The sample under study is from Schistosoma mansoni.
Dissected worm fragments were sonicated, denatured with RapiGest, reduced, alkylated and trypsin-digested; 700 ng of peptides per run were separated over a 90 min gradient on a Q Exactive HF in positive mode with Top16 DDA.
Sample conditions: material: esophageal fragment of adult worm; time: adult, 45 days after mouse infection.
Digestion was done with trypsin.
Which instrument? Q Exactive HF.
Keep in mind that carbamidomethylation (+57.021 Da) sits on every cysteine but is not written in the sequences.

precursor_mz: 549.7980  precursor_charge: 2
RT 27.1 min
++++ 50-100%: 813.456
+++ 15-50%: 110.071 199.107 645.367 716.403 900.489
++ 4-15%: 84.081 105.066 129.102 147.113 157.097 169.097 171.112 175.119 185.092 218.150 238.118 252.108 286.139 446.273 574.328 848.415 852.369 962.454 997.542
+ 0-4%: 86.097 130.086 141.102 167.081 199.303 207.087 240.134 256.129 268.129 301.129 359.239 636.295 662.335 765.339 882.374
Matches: {"TPSPAAQSALR": 0.99}
Elemental formula: C46H79N15O16; Monoisotopic mass: 1097.5829 Da; Precursor error: -1.3 ppm; Share of listed intensity explained: 78%; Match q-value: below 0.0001; Protein match: Putative 40s ribosomal protein S14 (G4VHS0); Residues: 108-118; Species: Schistosoma mansoni; Measured neutral mass: 1097.581 Da; Order not shown by the fragments: A9-L10
What each peak is: {"imm(L/I)": 86.097, "int. PA-CO": 141.102, "int. PS-CO": 157.097, "int. PS-H2O": 167.081, "int. PA": 169.097, "a2": 171.112, "y1": 175.119, "int. PS": 185.092, "b2": 199.107, "int. SPA-H2O": 238.118, "int. PAA": 240.134, "int. SPA": 256.129, "b3-H2O": 268.129, "b3": 286.139, "y3": 359.239, "y4": 446.273, "y5": 574.328, "b7-NH3": 636.295, "y6": 645.367, "y7": 716.403, "y8": 813.456, "y9": 900.489, "y10": 997.542}
Looks chimeric with: HNWTVEDAK (2+, m/z 550.26): y1 147.113, y2 218.150, b2 252.108, y6 662.335, y7 848.415, b7 882.374, y8 962.454